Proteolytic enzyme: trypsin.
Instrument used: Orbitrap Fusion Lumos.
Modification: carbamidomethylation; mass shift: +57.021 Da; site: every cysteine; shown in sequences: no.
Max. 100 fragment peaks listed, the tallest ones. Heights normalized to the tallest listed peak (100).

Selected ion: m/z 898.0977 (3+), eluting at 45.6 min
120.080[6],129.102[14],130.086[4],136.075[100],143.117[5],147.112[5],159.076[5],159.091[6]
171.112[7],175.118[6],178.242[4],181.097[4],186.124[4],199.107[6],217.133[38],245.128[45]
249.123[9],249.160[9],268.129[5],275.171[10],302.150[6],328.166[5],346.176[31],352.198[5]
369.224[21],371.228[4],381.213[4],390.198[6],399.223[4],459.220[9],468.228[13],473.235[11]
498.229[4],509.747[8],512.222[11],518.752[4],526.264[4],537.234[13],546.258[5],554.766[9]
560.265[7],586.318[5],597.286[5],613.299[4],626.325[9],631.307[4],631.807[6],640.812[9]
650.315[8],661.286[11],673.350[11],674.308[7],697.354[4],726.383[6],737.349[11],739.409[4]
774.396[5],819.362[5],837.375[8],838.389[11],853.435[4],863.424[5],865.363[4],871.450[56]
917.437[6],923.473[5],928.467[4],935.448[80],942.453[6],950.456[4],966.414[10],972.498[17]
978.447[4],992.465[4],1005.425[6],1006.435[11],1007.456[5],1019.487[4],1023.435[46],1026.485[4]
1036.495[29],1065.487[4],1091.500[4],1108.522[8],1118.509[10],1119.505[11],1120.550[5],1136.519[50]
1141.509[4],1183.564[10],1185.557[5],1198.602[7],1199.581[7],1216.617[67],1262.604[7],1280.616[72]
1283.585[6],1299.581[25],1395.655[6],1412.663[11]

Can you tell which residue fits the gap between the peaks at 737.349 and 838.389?
The residue matching the gap of 101.040 is threonine (T), residue mass 101.048.

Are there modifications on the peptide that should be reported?
Yes. On the peptide: oxidation on M21.

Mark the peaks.
- 136.075: imm. Y
- 935.448: y9
- 1280.616: y12
- 1216.617: y12-CH4SO
- 871.450: y9-CH4SO
- 1136.519: b11
- 1023.435: b10
- 245.128: internal-PF
- 217.133: internal-PF-CO
- 346.176: internal-PFT
- 1036.495: y10
- 1299.581: b12
- 972.498: y10-CH4SO
- 129.102: y1-H2O
- 468.228: y9++
- 537.234: y5
- 838.389: y8
- 1119.505: b11-H2O isotope
- 1412.663: b13
- 473.235: y5-CH4SO
- 512.222: b10++
- 737.349: y7
- 661.286: internal-PTSIM[+15.9949]D
- 673.350: y7-CH4SO
- 1183.564: y11
- 275.171: y3
- 966.414: b9
- 1118.509: b11-H2O
- 640.812: y12++
- 249.123: internal-FT
- 459.220: b5
- 837.375: b8
- 1108.522: y20-H2O++
- 650.315: y6
- 509.747: y10-H2O++
- 171.112: internal-GL
- 560.265: b6
- 674.308: b7
- 1262.604: y12-H2O
- 199.107: internal-TP
- 120.080: imm. F
- 631.807: y12-H2O++
- 390.198: y4
- 1005.425: b10-H2O
- 917.437: y9-H2O
- 328.166: internal-PFT-H2O
- 159.076: b2
- 586.318: y6-CH4SO
- 774.396: y8-CH4SO
- 147.112: y1
- 143.117: internal-GL-CO
- 819.362: b8-H2O
- 546.258: internal-PTSIM[+15.9949]
- 518.752: y10++
- 186.124: internal-GK
- 928.467: y17++
- 130.086: y1-NH3
- 399.223: internal-PTSI
- 697.354: y13++
- 181.097: internal-TP-H2O
- 631.307: internal-PFTPTS

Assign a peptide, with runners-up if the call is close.
ASDGKTNYEGLYIPFTPTSIM[+15.9949]DGAK
Estimated confidence: almost certain, 99%
Not ruled out: none in contention

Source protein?
Trypsin (CTM58_04345, A0A2M8TTV5), residues 844 to 868 (shared; other genes: 11).

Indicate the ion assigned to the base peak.
m/z 136.075 is labelled imm. Y, which refers to the immonium ion of tyrosine.